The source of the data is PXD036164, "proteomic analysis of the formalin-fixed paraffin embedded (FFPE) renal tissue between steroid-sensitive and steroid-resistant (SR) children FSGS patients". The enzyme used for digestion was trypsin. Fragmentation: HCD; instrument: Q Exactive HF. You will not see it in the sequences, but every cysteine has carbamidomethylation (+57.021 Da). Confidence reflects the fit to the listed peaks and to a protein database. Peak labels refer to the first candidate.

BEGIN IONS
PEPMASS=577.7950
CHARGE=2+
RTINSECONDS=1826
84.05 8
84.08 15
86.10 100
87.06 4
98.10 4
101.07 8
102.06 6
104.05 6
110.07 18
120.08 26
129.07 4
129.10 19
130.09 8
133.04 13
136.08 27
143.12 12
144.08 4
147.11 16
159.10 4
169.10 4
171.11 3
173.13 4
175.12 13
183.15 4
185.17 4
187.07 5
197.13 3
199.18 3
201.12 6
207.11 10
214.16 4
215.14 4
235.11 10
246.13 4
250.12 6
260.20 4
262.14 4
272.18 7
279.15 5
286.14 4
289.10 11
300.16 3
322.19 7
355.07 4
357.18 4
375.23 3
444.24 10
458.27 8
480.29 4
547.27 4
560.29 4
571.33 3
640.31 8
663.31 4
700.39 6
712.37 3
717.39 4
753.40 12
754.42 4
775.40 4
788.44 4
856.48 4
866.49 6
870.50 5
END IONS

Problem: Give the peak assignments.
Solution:
y1: 147.11
y2: 260.20
y4: 480.29
y5: 640.31
y6: 753.40
y7: 866.49
b2: 129.07
b3: 289.10
y1-H2O: 129.10
y1-NH3: 130.09
a2: 101.07
Imm-K-NH3: 84.08
Imm-L/I: 86.10
Imm-C(cam): 133.04
Imm-Y: 136.08

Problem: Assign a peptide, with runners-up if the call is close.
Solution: AGCILCGYLK
Certainty: confident

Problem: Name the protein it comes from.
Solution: Sodium/glucose cotransporter 2 (SLC5A2, P31639), residues 312 to 321.

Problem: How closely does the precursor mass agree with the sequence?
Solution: The m/z should be 577.7885 in theory, so the error is +11.3 ppm.

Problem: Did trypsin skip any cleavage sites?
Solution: No missed sites.